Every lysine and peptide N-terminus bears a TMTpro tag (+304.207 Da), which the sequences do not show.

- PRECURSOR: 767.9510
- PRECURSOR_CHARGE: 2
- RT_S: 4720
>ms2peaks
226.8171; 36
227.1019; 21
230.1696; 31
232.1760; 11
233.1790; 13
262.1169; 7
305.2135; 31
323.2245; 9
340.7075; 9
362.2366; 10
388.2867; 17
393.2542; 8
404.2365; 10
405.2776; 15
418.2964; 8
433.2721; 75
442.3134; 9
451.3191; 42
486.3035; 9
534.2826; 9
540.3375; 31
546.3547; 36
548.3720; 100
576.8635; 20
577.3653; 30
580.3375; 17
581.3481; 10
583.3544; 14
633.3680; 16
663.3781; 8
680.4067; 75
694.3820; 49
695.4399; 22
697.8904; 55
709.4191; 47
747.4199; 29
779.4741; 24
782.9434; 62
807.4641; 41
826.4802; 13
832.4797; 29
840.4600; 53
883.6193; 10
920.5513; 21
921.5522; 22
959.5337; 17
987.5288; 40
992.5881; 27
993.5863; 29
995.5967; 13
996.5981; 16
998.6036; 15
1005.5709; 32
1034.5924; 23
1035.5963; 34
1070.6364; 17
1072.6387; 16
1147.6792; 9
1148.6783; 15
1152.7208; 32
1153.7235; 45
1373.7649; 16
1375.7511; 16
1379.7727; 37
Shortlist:
1) GALYMFPK [high, 99%]
Calculated monoisotopic mass: 1533.8875 Da | Error: -0.0 ppm | Cleavages seen: 7 of 7
Assigned peaks: intact tag = 305.21 | b1 = 362.24 | a2 = 405.28 | b2 = 433.27 | y1 = 451.32 | b3 = 546.35 | y2 = 548.37 | y3 = 695.44 | b4 = 709.42 | y4 = 826.48 | b5 = 840.46 | a6 = 959.53 | b6 = 987.53
Probable co-eluting peptide: QFNLLNLPGDKK/3 at m/z 767.14, with b2 = 580.34 | b3 = 694.38 | b4 = 807.46 | y2 = 883.62 | b5 = 920.55 | b6 = 1034.59 | b7 = 1147.68 | y5 = 1152.72

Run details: The peptides result from digestion with trypsin. What were the spectra measured on? Orbitrap Fusion Lumos.